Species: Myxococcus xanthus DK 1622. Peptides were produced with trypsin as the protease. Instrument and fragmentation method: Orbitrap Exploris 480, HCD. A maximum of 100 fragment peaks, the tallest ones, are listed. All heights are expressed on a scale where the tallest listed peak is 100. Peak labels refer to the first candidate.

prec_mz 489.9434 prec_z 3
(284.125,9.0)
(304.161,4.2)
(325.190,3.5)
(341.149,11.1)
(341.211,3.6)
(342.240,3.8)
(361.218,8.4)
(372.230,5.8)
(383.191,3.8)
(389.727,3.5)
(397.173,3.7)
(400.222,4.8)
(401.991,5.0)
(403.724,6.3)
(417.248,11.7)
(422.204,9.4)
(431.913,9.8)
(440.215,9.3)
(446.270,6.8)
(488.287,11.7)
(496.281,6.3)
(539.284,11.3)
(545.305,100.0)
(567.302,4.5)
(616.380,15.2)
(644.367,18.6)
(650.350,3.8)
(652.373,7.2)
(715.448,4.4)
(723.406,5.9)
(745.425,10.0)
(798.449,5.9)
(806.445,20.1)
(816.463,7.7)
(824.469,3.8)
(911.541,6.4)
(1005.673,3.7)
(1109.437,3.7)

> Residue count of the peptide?
It contains 15 residues.

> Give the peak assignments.
mz,ion
304.16,y2 +ER
417.25,y3 +L
488.29,y4 +A
545.31,y5 +G
644.37,y6 +V
745.43,y7 +T
816.46,y8 +A
325.19,b4
440.22,b5 +D
539.28,b6 +V
652.37,b7 +L
723.41,b8 +A
400.22,y3-NH3
798.45,y8-H2O
911.54,y9-H2O
422.20,b5-H2O
806.45,b9-H2O
284.13,internal PAD
341.15,internal GPAD
383.19,internal PADV
496.28,internal PADVL

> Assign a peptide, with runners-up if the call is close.
VGPADVLATVGALER, probability 99%